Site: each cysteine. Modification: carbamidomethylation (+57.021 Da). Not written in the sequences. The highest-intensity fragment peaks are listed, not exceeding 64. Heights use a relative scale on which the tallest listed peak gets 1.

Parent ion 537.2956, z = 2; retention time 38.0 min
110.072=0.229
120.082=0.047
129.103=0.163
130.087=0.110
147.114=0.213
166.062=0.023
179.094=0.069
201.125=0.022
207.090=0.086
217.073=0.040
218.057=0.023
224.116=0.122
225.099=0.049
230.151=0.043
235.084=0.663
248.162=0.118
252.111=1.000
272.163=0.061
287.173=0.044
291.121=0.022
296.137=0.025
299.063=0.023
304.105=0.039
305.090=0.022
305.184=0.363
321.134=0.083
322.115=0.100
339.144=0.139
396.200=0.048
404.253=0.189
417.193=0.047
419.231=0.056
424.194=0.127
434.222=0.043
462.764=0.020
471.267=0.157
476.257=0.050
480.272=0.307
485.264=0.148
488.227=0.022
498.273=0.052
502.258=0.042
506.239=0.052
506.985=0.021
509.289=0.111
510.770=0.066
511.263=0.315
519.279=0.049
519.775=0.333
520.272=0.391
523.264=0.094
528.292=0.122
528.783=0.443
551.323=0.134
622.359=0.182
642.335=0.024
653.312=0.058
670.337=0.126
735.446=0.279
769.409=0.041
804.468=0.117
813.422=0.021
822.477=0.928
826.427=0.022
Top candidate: NHSLAFVGTK (confidence 99%)
Elemental formula: C48H76N14O14
Share of listed intensity explained: 76%
Protein match: Plexin-A4 (PLXNA4, Q9HCM2)
Position in protein: 442-451
Taxon: Homo sapiens
Precursor neutral mass: 1072.577 Da
Annotated peaks:
- y1 +K, 147.114
- y2 +T, 248.162
- y3 +G, 305.184
- y4 +V, 404.253
- y5 +F, 551.323
- y6 +A, 622.359
- y7 +L, 735.446
- y8 +S, 822.477
- y9++ +H, 480.272
- b2 +NH, 252.111
- b3 +S, 339.144
- b5 +LA, 523.264
- b6 +F, 670.337
- b7 +V, 769.409
- b8 +G, 826.427
- y1-H2O, 129.103
- y1-NH3, 130.087
- y2-H2O, 230.151
- y3-H2O, 287.173
- y8-H2O, 804.468
- y9-H2O++, 471.267
- b2-NH3, 235.084
- b3-H2O, 321.134
- b3-NH3, 322.115
- b4-H2O, 434.222
- b5-NH3, 506.239
- b6-NH3, 653.312
- a2, 224.116
- precursor-H2O++, 528.292
- precursor-NH3++, 528.783
- internal SL, 201.125
- internal HS-H2O, 207.090
- internal HS, 225.099
- internal SLA, 272.163
- internal SLAF, 419.231
- imm. H, 110.072
- imm. F, 120.082

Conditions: Sample organism: Homo sapiens. Protein cleavage by trypsin. The spectra were recorded with HCD fragmentation.